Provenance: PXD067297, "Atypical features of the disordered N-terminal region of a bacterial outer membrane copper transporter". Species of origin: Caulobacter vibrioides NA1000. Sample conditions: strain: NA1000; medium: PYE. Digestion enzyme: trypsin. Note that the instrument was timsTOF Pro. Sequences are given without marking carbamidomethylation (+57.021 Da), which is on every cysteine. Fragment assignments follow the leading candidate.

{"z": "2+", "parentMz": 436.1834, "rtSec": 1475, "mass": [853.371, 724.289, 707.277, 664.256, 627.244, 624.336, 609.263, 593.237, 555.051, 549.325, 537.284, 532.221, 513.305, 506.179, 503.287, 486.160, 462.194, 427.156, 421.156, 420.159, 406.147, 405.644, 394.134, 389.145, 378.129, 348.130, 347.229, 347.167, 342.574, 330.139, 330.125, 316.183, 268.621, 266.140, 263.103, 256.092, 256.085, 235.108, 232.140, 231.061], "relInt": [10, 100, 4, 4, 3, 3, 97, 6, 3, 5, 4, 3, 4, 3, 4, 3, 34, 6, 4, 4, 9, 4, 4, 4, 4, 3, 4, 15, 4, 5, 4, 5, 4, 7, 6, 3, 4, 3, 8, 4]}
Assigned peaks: 231.061 [int DD]; 232.140 [y(2)]; 235.108 [a(2)]; 263.103 [b(2)]; 330.139 [y(3)-NH3]; 347.167 [y(3)]; 378.129 [int DFD]; 462.194 [y(4)]; 609.263 [y(5)]; 724.289 [y(6)]
Peptide: FDFDDGR (prob. 0.99)
Error: +1.7 ppm | Protein: Esterase lipase family protein (CCNA_00037, A0A0H3C2K6) | Residues: 13-19 | Neutral mass: 870.352 Da